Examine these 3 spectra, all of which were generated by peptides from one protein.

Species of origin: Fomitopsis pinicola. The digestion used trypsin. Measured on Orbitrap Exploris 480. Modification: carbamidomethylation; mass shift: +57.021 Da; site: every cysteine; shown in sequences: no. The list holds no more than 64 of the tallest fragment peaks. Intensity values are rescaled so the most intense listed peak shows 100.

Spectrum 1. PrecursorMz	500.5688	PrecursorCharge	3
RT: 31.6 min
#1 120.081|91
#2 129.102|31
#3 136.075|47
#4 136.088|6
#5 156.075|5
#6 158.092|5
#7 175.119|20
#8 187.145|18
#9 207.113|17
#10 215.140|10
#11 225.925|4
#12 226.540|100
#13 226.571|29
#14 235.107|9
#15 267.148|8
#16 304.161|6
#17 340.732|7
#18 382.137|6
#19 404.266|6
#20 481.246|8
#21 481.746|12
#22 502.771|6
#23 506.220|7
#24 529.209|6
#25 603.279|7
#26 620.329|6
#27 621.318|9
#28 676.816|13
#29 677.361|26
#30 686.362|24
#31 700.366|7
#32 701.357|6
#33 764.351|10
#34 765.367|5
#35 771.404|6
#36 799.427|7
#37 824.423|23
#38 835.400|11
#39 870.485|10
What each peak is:
mz,ion
175.119,y1
404.266,y3
620.329,y5
677.361,y6
824.423,y7
481.246,y8^2+
603.279,y10^2+
676.816,y11^2+
158.092,y1-NH3
267.148,a2
382.137,int. DEH
120.081,imm F
Candidates, best first:
  FFDEHFGTDKTR - 0.99

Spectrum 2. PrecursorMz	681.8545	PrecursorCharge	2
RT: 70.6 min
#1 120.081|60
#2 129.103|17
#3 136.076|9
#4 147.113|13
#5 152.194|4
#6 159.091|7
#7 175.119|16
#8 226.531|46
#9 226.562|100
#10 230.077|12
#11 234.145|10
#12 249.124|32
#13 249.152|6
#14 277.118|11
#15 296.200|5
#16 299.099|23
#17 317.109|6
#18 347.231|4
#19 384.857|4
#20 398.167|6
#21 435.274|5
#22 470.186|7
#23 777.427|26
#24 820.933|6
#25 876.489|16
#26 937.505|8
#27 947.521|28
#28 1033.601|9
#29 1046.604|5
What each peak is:
mz,ion
175.119,y1
777.427,y6
876.489,y7
947.521,y8
1046.604,y9
230.077,b2
317.109,b3
299.099,b3-H2O
398.167,b4-H2O
470.186,b5-NH3
120.081,imm F
Candidates, best first:
  NDSVAVFDIVQR - 0.99

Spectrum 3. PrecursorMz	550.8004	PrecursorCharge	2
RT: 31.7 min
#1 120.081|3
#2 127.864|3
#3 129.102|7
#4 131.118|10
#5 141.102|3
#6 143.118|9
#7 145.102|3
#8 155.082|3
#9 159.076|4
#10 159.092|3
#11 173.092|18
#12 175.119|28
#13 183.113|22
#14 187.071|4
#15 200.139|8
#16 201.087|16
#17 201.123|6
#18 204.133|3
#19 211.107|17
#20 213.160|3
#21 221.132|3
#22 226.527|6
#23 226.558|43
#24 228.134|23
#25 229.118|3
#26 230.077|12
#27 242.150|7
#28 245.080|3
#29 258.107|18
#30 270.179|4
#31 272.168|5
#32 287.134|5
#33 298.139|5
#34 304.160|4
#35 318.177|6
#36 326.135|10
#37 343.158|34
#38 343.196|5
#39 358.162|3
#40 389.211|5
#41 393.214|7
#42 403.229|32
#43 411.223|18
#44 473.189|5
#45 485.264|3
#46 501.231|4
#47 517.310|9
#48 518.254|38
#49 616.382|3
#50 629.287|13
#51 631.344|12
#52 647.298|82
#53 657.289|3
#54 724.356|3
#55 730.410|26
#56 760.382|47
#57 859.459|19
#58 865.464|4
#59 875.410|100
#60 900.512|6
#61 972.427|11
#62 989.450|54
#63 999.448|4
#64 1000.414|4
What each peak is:
mz,ion
204.133,y2
318.177,y3
389.211,y4
518.254,y5
631.344,y6
730.410,y7
900.512,y9
201.087,b2
258.107,b3
129.102,y1-H2O
501.231,y5-NH3
173.092,a2
Candidates, best first:
  AEGIVLEANGK - 0.99
Apparently also in the isolation window: LNDIEDVER (2+), giving y1 175.119, b2 228.134, y2 304.160, b3 343.158, y3 403.229, y5 647.298, y6 760.382, y7 875.410, y8 989.450

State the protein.
3-beta hydroxysteroid dehydrogenase/isomerase domain-containing protein (FOMPIDRAFT_1032342, S8DV93, Fomitopsis schrenkii).

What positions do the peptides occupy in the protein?
NDSVAVFDIVQR (30-41), AEGIVLEANGK (148-158), FFDEHFGTDKTR (339-350).

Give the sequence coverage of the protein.
35 of 433 residues (8%).